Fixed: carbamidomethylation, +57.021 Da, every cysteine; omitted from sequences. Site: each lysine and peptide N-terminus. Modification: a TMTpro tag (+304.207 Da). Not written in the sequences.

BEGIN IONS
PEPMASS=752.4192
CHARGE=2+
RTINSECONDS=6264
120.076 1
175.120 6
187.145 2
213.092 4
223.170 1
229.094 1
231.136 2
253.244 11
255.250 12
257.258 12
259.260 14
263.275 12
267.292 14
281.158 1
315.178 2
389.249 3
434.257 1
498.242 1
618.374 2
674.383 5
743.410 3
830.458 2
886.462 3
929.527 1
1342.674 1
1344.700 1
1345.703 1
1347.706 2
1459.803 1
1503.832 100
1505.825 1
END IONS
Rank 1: ELAPDVADTLR (prob. 0.90)
Molecular formula: C59[13C]7H111N15[15N]2O22
Precursor mass error: -1.8 ppm
Explained intensity: 56%
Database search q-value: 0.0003
Residues the ladder does not order: L2-A3, P4-D5, A7-D8, T9-L10
Annotated peaks: 175.120 y1; 389.249 y3; 434.257 b1; 618.374 b3; 674.383 y6; 743.410 p-H2O^2; 830.458 b5; 886.462 y8; 929.527 b6; 1503.832 p

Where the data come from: Sample from Cricetulus griseus. Conditions of this sample: run type: fraction series; strain: CHO-K1 GS; material: cells; extract: tryptic peptides, high pH reversed-phase fraction; fraction: fraction 1. The proteins were cleaved with trypsin. Spectra from timsTOF Pro.